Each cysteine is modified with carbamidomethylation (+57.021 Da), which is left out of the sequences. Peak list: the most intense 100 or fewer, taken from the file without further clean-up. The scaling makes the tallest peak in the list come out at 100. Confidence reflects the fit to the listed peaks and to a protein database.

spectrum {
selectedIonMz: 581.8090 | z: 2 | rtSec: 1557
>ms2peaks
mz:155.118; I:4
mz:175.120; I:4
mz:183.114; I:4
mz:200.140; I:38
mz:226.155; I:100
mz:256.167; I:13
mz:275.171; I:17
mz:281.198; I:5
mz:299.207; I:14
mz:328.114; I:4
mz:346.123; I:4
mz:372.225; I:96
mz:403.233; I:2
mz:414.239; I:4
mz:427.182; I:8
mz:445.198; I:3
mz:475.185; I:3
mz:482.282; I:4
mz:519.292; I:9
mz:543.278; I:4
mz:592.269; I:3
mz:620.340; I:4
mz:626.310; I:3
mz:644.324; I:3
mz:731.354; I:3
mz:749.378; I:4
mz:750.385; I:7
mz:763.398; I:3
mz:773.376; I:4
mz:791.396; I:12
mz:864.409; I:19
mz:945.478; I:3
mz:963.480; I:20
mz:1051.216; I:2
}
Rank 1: AKVDETFPKQ
Match confidence: 99%
Other possibilities: none in contention
Mods: none
Formula: C52H83N13O17
Theoretical neutral mass: 1161.6030 Da
Precursor error: +0.4 ppm
Share of listed intensity explained: 87%
Bonds covered: 7 of 9
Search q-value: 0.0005
Measured neutral mass: 1161.603 Da
Stretches of unproven order: A1-K2, K9-Q10
Ions assigned: b2-17 183.11, b2 200.14, int(PK) 226.16, y2 275.17, b3-18 281.20, b3 299.21, int(DET-18) 328.11, int(DET) 346.12, y3 372.23, b4 414.24, y4 519.29, b5 543.28, y5 620.34, b6-18 626.31, b6 644.32, y6 749.38, a7 763.40, b7-18 773.38, b7 791.40, y7 864.41, y8-18 945.48, y8 963.48

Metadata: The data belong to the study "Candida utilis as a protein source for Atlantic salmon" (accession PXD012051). The sample was taken from Salmo salar. The sample: material: blood plasma. Proteins were digested with trypsin. Measurements were performed with Q Exactive as the instrument.